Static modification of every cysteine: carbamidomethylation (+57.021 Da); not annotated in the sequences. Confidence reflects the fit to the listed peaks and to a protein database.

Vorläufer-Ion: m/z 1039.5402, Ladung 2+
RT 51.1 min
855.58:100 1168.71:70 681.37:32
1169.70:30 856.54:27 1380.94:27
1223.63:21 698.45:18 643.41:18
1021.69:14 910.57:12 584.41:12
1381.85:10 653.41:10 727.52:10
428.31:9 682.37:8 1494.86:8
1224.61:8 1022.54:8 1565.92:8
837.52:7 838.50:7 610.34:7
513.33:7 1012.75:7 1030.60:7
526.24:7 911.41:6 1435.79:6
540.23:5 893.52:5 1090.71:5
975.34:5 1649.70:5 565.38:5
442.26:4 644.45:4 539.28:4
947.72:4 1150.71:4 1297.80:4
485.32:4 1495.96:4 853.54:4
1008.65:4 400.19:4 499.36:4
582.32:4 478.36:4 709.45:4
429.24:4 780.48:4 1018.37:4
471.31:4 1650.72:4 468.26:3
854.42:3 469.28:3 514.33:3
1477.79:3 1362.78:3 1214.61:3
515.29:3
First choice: LAWAAANPDPTDPDRNLLK, secure
Modifications: none
Molecular formula: C92H144N26O29
Explained intensity: 74%
Bond coverage: 8 of 18
Protein match: methylmalonyl-CoA mutase (H641_07687, U1GFN7)
Organism: Cutibacterium granulosum
Observed mass: 2077.066 Da
Order not shown by the fragments: L1-A2, W3-A4, P8-D9, P10-D12, P13-D14, R15-K19
Marked peaks:
855.58:100 [y7] 1168.71:70 [y10] 681.37:32 [b7-NH3]
1169.70:30 [y10+i] 856.54:27 [y7+i] 1380.94:27 [y12]
1223.63:21 [b12] 698.45:18 [b7] 643.41:18 [y5]
1021.69:14 [none] 910.57:12 [b9] 584.41:12 [b6]
1381.85:10 [y12+i] 653.41:10 [none] 727.52:10 [none]
428.31:9 [none] 682.37:8 [b7-NH3+i] 1494.86:8 [y13]
1224.61:8 [b12+i] 1022.54:8 [none] 1565.92:8 [y14]
837.52:7 [y7-H2O] 838.50:7 [none] 610.34:7 [none]
513.33:7 [b5] 1012.75:7 [none] 1030.60:7 [parent-H2O^2]
526.24:7 [none] 911.41:6 [b9+i] 1435.79:6 [b14]
540.23:5 [none] 893.52:5 [b9-NH3] 1090.71:5 [b11-H2O]
975.34:5 [none] 1649.70:5 [none] 565.38:5 [none]
442.26:4 [b4] 644.45:4 [y5+i] 539.28:4 [none]
947.72:4 [y17^2] 1150.71:4 [y10-H2O] 1297.80:4 [none]
485.32:4 [a5] 1495.96:4 [y13+i] 853.54:4 [none]
1008.65:4 [none] 400.19:4 [none] 499.36:4 [none]
582.32:4 [none] 478.36:4 [none] 709.45:4 [none]
429.24:4 [none] 780.48:4 [none] 1018.37:4 [none]
471.31:4 [none] 1650.72:4 [none] 468.26:3 [none]
854.42:3 [none] 469.28:3 [none] 514.33:3 [none]
1477.79:3 [y13-NH3] 1362.78:3 [y12-H2O] 1214.61:3 [none]
515.29:3 [none]

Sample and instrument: The sample analysed here came from Cutibacterium granulosum DSM 20700. The peptides come from proteins digested with trypsin. The measurements used Orbitrap Fusion Lumos as the mass spectrometer and CID for fragmentation. Fragment tolerance: 0.5 m/z.